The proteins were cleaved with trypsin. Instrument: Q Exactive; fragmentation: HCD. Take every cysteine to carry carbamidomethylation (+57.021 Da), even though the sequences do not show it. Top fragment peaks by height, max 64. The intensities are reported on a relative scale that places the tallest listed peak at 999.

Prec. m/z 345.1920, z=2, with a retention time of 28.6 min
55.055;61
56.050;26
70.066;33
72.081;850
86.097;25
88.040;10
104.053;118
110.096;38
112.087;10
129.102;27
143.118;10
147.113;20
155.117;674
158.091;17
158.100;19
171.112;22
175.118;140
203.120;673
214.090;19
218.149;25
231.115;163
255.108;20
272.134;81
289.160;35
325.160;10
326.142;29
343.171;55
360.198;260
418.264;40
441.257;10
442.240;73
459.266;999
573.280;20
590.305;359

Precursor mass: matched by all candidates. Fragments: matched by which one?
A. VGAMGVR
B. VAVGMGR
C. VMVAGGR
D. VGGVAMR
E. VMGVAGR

Choice C (VMVAGGR). The b and y ions that match come to 2 for A, 3 for B, 6 for C, 2 for D and 4 for E.

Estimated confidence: 0.99
Peak labels:
mz,ion
459.266,y5
72.081,imm V
203.120,a2
590.305,y6
360.198,y4
231.115,b2
175.118,y1
104.053,imm M
272.134,y3-NH3
442.240,y5-NH3
343.171,y4-NH3
289.160,y3
171.112,internal VA
573.280,y6-NH3
158.091,y1-NH3
143.118,internal VA-CO
112.087,imm R-NH3